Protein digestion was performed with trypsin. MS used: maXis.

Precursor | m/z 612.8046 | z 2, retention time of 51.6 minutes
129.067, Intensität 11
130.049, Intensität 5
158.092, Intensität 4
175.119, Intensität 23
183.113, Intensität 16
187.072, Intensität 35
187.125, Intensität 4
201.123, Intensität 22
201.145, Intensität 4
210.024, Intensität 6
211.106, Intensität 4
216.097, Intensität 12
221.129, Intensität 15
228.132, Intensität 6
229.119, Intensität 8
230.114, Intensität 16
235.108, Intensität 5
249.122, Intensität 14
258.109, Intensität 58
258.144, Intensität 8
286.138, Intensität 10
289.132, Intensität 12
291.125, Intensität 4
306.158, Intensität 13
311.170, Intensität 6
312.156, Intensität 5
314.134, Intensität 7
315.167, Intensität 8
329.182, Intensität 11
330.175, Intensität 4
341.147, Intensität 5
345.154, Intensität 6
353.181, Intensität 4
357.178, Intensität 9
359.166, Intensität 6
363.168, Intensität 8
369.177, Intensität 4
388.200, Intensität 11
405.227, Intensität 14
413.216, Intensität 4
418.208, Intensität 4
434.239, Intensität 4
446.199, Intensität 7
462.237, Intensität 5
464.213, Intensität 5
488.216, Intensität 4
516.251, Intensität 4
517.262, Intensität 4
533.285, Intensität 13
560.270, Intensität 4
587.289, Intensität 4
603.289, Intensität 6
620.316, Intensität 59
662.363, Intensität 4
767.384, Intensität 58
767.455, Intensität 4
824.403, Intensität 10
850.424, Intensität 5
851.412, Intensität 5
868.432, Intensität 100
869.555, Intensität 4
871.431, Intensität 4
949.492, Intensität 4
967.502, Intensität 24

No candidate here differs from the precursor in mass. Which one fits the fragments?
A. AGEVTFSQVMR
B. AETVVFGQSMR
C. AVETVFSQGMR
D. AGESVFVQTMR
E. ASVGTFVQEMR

A

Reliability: firm
Ions assigned: 129.07 = b2, 158.09 = y1-NH3, 175.12 = y1, 183.11 = internal VT-H2O, 187.07 = internal GE, 201.12 = internal VT, 211.11 = internal EV-H2O, 216.10 = internal SQ, 221.13 = internal TF-CO, 228.13 = internal QV, 229.12 = internal EV, 230.11 = a3, 235.11 = internal FS, 249.12 = internal TF, 258.11 = b3, 286.14 = internal GEV, 289.13 = y2-NH3, 306.16 = y2, 315.17 = internal SQV, 329.18 = a4, 345.15 = internal FSQ-H2O, 357.18 = b4, 363.17 = internal FSQ, 388.20 = y3-NH3, 405.23 = y3, 462.24 = internal FSQV, 464.21 = internal TFSQ, 516.25 = y4-NH3, 533.29 = y4, 587.29 = b6-H2O, 603.29 = y5-NH3, 620.32 = y5, 767.38 = y6, 850.42 = y7-H2O, 851.41 = y7-NH3, 868.43 = y7, 949.49 = y8-H2O, 967.50 = y8